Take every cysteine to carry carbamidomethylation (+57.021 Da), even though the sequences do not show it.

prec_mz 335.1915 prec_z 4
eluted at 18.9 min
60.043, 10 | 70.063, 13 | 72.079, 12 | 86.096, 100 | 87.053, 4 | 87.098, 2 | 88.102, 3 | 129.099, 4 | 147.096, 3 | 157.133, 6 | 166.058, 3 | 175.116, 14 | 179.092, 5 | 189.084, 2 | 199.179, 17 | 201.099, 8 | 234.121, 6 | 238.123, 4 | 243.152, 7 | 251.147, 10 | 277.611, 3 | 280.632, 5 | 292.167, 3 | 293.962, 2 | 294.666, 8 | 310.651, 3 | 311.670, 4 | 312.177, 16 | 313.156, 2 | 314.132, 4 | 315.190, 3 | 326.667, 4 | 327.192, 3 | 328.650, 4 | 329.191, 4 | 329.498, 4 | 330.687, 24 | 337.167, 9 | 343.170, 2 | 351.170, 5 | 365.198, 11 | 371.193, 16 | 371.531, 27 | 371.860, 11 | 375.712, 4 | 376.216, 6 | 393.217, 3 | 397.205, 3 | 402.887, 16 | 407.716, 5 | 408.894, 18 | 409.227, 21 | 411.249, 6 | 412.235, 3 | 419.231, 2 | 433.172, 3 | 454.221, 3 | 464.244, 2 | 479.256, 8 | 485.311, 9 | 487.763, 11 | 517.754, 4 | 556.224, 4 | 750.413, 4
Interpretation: ILHHSPELVHR (confidence 99%)
PTMs: none
Chemical formula: C60H96N20O15
Mass error: +0.4 ppm
Intensity explained: 60%
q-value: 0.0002
Source protein: Putative G3BP-like protein (L484_019077, W9S1W5)
Protein positions: 22-32
Fragment matches: 175.116 y1, 312.177 y2, 411.249 y3, 327.192 y5 2+, 750.413 y6, 375.712 y6 2+, 419.231 y7 2+, 487.763 y8 2+, 371.193 y9 3+, 408.894 y10 3+, 251.147 b4 2+, 294.666 b5 2+, 407.716 b7 2+, 479.256 y8-NH3 2+, 199.179 a2, 330.687 p-H2O 4+, 314.132 int SPE, 60.043 imm. S, 70.063 imm. P, 72.079 imm. V, 86.096 imm. L/I, 87.098 imm. L/I isotope, 409.227 y10 3+ isotope

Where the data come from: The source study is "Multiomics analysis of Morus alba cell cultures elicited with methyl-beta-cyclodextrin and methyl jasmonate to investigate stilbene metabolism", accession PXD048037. This one is from Morus alba. Sample conditions: material: suspension culture cells; extract: total protein, phenol extraction, tryptic digest. The digest was prepared with trypsin. Acquired on 6550 iFunnel Q-TOF LC/MS with CID.